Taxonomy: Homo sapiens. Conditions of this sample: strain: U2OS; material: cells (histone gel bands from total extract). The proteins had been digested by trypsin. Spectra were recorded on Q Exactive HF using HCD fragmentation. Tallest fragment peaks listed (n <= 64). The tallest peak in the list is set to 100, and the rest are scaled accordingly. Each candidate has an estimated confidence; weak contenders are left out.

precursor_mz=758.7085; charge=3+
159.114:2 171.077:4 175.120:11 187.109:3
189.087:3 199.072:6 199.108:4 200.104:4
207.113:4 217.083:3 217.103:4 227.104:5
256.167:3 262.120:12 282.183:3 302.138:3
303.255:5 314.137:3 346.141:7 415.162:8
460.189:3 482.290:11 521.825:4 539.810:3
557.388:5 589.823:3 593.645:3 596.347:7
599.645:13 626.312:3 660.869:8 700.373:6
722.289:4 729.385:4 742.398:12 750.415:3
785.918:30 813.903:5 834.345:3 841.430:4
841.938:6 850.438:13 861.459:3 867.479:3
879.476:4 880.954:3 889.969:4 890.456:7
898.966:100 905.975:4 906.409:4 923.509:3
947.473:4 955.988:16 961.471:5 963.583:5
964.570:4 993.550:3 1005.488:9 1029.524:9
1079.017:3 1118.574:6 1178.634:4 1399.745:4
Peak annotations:
y1 175.120
a2 189.087
b2-H2O 199.072
internal PE-CO 199.108
b2 217.083
internal PE 227.104
internal FN 262.120
internal PES 314.137
b3-H2O 346.141
b4-H2O 460.189
y7^2 482.290
y8^2 539.810
y9^2 596.347
y10^2 660.869
y11^2 742.398
y12^2 785.918
y13-H2O^2 841.430
y13-H2O^2+i 841.938
y13^2 850.438
y14-H2O^2 889.969
y14-NH3^2 890.456
y14^2 898.966
y15-NH3^2 947.473
y15^2 955.988
y7 963.583
y16^2 1029.524
Interpretation: ESFNPESYELDK[Propionyl]SFRLTR
Estimated confidence: 0.85
Could also be: none of these (0.15)
Mods: propionylation on K12 | Mass error: +3.2 ppm | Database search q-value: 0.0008 | Source protein: Selenide, water dikinase 1 (SEPHS1, P49903) | Position in protein: 5-22 | Protein's organism: Homo sapiens | Neutral mass: 2273.104 Da | Order taken from the database: E1-S2, K12-T17